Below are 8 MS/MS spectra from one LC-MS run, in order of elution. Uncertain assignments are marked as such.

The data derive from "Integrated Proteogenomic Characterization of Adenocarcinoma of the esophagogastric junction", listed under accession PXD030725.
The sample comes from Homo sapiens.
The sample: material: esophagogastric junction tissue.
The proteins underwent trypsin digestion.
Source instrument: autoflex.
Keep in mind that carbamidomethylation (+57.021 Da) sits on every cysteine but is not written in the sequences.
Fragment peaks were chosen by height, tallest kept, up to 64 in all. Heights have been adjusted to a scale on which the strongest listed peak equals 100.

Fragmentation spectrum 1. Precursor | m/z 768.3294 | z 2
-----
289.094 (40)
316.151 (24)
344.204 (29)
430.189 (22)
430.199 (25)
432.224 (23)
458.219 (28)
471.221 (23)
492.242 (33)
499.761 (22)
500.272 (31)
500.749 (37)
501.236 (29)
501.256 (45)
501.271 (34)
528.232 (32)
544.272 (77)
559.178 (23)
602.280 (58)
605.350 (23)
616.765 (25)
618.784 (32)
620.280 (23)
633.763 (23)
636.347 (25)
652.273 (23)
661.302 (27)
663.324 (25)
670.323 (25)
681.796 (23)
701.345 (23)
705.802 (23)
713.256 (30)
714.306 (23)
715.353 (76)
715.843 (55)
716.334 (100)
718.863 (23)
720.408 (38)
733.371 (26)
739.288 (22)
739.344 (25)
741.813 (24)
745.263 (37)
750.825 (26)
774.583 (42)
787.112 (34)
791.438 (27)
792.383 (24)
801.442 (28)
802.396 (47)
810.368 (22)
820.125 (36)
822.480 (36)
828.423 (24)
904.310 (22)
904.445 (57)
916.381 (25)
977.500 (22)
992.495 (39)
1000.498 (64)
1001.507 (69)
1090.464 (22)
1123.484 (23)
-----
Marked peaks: 620.280 = y5, 733.371 = y6, 977.500 = y8, 559.178 = b4, 916.381 = b7, 602.280 = y5-H2O, 715.353 = y6-H2O, 716.334 = y6-NH3
Candidates:
- TCCHIMLSQEEK, probability 0.90
Modified residues: only the fixed ones
Molecular formula: C61H102N18O22S3
Backbone bonds with an ion: 3 of 11

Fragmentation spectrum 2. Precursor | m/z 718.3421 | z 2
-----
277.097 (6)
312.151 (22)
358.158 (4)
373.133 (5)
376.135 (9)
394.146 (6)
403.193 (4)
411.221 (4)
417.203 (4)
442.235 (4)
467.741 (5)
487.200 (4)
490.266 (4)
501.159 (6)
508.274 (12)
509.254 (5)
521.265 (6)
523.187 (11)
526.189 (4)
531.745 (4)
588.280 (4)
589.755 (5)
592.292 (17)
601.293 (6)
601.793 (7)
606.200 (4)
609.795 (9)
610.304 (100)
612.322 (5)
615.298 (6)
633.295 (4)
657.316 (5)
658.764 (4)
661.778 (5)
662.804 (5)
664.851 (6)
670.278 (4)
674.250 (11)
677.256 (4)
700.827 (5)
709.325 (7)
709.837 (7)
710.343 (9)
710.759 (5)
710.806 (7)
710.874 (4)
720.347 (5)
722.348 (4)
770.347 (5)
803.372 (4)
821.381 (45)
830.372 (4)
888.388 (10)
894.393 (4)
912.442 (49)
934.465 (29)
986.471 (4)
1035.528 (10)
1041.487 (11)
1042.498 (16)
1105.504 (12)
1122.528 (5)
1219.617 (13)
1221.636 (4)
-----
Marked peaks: 720.347 = y6, 821.381 = y7, 934.465 = y8, 467.741 = y8++, 1035.528 = y9, 1219.617 = y11, 610.304 = y11++, 615.298 = b6, 803.372 = y7-H2O, 509.254 = y9-H2O++, 1105.504 = y10-NH3, 601.293 = y11-H2O++, 601.793 = y11-NH3++, 709.325 = precursor-H2O++, 709.837 = precursor-NH3++, 487.200 = EEEV internal, 710.343 = precursor-NH3++ 13C
Candidates:
- TDPSTLTEEEVSK, probability 0.90
Modified residues: none
Molecular formula: C59H98N14O27
Backbone bonds with an ion: 5 of 12

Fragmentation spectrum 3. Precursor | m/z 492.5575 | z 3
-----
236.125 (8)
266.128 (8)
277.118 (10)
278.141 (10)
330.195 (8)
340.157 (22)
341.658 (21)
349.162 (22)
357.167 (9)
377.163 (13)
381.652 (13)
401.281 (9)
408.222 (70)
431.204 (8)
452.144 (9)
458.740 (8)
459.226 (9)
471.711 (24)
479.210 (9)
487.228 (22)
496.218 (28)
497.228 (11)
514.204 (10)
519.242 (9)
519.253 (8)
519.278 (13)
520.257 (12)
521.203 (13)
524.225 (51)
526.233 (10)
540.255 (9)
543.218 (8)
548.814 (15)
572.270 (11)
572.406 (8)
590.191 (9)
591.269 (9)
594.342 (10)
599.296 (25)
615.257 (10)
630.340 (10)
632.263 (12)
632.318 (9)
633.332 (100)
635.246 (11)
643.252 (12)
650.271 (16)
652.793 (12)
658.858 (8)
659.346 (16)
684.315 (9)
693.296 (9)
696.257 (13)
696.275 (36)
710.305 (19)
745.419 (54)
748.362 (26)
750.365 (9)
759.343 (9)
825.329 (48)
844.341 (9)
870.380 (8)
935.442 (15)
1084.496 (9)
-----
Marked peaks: 408.222 = y3, 633.332 = y5, 748.362 = y6, 519.253 = y4-NH3, 377.163 = b4-H2O, 524.225 = b5-H2O, 710.305 = b6-H2O, 825.329 = b7-H2O, 487.228 = PQNF internal
Candidates:
- EAGHFWDPQNFK, probability 0.90
Modified residues: none
Molecular formula: C69H90N18O19
Backbone bonds with an ion: 3 of 11

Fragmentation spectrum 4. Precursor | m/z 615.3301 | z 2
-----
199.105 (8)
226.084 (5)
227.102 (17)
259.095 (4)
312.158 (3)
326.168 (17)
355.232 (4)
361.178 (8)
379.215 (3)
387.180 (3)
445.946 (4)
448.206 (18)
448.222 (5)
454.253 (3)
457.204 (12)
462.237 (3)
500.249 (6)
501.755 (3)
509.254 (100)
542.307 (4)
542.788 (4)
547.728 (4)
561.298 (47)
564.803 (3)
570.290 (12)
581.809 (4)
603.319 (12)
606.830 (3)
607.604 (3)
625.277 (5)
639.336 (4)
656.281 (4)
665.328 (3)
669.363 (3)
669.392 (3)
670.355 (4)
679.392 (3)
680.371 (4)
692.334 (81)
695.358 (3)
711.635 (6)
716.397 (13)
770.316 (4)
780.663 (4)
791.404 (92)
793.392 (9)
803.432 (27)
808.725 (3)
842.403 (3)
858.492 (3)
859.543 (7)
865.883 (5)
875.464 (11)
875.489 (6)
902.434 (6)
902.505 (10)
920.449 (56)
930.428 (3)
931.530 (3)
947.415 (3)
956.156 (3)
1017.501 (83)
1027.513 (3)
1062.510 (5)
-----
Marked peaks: 561.298 = y5, 692.334 = y6, 791.404 = y7, 920.449 = y8, 1017.501 = y9, 509.254 = y9++, 669.363 = b6, 902.434 = y8-H2O, 500.249 = y9-H2O++, 227.102 = PE internal, 326.168 = VPE internal, 570.290 = PEVML internal
Candidates:
- LVPEVMLSGER, probability 0.99
Modified residues: none
Molecular formula: C53H92N14O17S
Backbone bonds with an ion: 5 of 10

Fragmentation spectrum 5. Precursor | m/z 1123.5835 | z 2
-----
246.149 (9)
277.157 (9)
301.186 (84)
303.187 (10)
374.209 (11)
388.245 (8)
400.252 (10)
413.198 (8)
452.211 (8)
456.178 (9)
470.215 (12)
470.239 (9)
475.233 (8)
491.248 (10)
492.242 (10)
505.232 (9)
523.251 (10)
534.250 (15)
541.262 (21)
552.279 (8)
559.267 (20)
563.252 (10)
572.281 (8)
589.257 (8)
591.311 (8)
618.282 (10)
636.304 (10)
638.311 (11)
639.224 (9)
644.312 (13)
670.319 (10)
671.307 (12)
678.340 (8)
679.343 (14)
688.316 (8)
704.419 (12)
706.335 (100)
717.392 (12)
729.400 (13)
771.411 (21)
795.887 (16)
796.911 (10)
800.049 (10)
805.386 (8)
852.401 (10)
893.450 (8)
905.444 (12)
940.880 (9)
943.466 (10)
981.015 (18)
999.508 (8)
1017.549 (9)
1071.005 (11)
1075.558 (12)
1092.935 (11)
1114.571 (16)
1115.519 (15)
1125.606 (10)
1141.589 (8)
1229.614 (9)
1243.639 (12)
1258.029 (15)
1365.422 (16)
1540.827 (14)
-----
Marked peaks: 301.186 = y3, 400.252 = y4, 729.400 = y7, 1229.614 = y12, 1540.827 = y15, 981.015 = y19++, 559.267 = b6, 706.335 = b7, 470.215 = b5-H2O, 541.262 = b6-H2O, 688.316 = b7-H2O, 999.508 = b10-H2O, 678.340 = a7, 1114.571 = precursor-H2O++
Candidates:
- ADVTTAFPTLGTDQVSELVPGK, probability 0.90
Modified residues: none
Molecular formula: C99H160N24O35
Backbone bonds with an ion: 7 of 21

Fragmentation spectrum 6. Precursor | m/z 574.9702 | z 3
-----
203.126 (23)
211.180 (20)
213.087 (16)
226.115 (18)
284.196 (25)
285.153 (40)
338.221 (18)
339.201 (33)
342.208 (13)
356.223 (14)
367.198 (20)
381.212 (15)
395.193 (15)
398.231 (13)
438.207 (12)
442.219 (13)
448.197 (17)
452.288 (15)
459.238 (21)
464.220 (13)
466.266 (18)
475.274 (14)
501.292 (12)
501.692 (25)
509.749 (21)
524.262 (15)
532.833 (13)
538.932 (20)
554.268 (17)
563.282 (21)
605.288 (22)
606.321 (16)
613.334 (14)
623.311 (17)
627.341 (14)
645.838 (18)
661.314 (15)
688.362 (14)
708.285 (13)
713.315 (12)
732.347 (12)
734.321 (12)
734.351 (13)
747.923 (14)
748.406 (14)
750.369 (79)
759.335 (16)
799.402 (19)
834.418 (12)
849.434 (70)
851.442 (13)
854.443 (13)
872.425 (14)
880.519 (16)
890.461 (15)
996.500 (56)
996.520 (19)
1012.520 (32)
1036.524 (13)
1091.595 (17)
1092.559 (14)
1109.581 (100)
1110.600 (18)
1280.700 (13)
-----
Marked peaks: 459.238 = y3, 750.369 = y5, 849.434 = y6, 996.500 = y7, 1109.581 = y8, 442.219 = y3-NH3, 605.288 = y4-NH3, 1092.559 = y8-NH3, 284.196 = GIL internal, 285.153 = NGI internal, 448.197 = YFH internal
Candidates:
- VMVNGILFVQYFHR, probability 0.90
Modified residues: none
Molecular formula: C82H123N21O18S
Backbone bonds with an ion: 5 of 13

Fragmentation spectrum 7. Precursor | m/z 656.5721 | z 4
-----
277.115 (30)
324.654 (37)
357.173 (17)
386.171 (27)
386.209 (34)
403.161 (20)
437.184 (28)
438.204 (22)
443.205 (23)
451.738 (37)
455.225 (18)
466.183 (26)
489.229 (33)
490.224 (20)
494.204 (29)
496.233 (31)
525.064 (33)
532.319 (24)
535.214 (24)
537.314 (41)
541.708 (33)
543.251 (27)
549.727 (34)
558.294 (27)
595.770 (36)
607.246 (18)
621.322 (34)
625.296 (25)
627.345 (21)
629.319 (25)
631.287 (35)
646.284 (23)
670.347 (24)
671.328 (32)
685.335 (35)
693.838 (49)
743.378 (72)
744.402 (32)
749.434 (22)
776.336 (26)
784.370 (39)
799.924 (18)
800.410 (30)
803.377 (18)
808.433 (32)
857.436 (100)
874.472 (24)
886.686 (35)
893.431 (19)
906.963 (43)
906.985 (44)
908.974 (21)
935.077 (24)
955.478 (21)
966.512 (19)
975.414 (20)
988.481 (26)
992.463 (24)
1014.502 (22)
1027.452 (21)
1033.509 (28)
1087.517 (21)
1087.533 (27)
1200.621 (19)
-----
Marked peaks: 1087.533 = y9, 1200.621 = y10, 629.319 = y11++, 693.838 = y12++, 743.378 = y13++, 799.924 = y14++, 857.436 = y15++, 906.963 = y16++, 988.481 = y17++, 357.173 = b4, 685.335 = y12-NH3++, 543.251 = b6-H2O
Candidates:
- LGEGGFSYVDLVEGLHDGHFYALK, probability 0.90
Modified residues: none
Molecular formula: C122H175N29O36
Backbone bonds with an ion: 10 of 23

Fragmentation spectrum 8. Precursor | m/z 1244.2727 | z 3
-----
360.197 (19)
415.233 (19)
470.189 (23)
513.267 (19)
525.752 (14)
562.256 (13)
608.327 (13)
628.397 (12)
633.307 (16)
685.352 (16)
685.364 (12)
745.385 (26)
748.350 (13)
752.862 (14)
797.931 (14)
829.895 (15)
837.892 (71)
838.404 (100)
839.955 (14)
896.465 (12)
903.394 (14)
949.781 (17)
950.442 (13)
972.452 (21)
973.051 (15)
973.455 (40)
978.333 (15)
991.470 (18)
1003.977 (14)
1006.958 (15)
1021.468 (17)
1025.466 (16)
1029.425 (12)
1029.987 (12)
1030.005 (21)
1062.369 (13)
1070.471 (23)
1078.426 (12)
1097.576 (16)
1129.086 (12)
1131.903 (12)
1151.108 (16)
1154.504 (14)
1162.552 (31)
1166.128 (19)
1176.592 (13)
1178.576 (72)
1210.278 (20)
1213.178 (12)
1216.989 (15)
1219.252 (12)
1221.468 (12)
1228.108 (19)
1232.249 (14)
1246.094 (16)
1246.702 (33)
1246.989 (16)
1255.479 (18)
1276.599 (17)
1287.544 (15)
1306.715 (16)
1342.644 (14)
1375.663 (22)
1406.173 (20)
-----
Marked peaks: 360.197 = y3, 1162.552 = y11, 837.892 = y17++, 1178.576 = y23++, 1228.108 = y24++, 745.385 = b8, 991.470 = b10, 1276.599 = b13, 1375.663 = b14, 973.455 = b10-H2O, 470.189 = PEEN internal, 513.267 = PGASSL internal
Candidates:
- ASATGMIIMDGVEVPEENVLPGASSLGGPFGCLNNAR, probability 0.60